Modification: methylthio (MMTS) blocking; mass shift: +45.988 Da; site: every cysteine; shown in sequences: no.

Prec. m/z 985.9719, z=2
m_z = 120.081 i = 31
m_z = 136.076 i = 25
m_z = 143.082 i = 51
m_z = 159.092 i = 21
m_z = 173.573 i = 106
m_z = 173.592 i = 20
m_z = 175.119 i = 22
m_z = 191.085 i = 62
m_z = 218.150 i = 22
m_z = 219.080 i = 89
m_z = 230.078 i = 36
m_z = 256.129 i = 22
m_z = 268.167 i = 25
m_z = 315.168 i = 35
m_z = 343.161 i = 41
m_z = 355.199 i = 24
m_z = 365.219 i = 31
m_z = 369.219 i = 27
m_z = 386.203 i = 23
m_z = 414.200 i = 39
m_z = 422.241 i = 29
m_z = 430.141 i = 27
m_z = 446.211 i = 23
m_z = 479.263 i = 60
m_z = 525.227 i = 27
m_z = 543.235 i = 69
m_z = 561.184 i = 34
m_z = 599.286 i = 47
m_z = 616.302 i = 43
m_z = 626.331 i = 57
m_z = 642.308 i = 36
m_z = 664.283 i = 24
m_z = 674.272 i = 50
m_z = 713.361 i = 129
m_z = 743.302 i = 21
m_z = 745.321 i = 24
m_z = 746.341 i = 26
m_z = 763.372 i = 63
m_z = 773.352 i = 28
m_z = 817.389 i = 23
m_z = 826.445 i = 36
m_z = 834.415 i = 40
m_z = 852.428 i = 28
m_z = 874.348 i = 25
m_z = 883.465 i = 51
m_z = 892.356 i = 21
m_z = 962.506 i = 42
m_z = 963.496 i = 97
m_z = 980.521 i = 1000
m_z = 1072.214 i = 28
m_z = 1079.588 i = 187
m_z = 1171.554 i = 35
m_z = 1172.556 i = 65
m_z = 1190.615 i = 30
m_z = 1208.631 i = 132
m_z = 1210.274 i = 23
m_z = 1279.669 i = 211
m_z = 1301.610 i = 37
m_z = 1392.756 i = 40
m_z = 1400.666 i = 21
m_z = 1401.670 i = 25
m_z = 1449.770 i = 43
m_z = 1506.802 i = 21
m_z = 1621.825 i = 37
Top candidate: SMMN(deam)GGLAEVPGLSFNFAK
Est. probability: 99%
Modified residues: deamidation on N4
Monoisotopic mass: 1969.9278 Da
Explained intensity: 68%
Bond coverage: 16 of 18
Protein: Peroxisomal multifunctional enzyme type 2 (Hsd17b4, P51660)
Neutral mass: 1969.929 Da
Order not shown by the fragments: S1-M2, A18-K19
Ions assigned: 120.081: immonium F, 191.085: a2, 218.150: y2, 219.080: b2, 230.078: int. N(deam)GG, 268.167: int. PGL, 343.161: int. N(deam)GGL, 355.199: int. PGLS, 365.219: y3, 479.263: y4, 561.184: b6-H2O, 626.331: y5, 713.361: y6, 826.445: y7, 874.348: b9-H2O, 883.465: y8, 892.356: b9, 962.506: y9-H2O, 963.496: y9-NH3, 980.521: y9, 1079.588: y10, 1190.615: y11-H2O, 1208.631: y11, 1279.669: y12, 1392.756: y13, 1449.770: y14, 1506.802: y15, 1621.825: y16

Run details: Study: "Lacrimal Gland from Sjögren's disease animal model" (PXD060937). Species of origin: Mus musculus. The study compares the lacrimal gland proteome of a mouse model of Sjögren's disease and aqueous-deficient dry eye with wild-type control mice. Lacrimal glands from 38-week-old male NOD-derived NOR/LtJ mice and age- and sex-matched BALB/c controls were analysed by label-free quantitative proteomics. Recorded for this sample: material: lacrimal gland; strain: NOR/LtJ (NOD-derived); health: Sjögren's disease model (dry eye); time: 38 weeks of age; extract: urea lysate, S-Trap tryptic digest. Cleaved with trypsin. The instrument was Orbitrap Fusion ETD, and the fragmentation method was HCD.